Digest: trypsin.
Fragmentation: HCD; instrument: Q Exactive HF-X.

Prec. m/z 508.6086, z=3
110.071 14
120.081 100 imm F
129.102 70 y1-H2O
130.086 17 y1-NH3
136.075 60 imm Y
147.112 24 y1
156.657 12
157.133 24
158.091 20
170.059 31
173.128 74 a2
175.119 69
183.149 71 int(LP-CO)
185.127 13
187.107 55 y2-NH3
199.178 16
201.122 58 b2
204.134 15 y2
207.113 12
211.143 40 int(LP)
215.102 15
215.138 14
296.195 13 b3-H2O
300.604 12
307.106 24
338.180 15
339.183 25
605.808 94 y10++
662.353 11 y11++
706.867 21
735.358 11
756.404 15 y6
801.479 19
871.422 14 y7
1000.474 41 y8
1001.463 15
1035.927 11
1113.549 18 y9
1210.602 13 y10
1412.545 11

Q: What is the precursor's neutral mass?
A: Applying (m/z − 1.00728) × 3 yields 1522.804 Da.

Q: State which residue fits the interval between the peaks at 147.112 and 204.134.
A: A difference of 57.022 is observed; it matches glycine (G), residue mass 57.021.

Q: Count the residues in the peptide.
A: The peptide is 13 residues long.

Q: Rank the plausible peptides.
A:
  ISLPIEDYFNKGK | 99%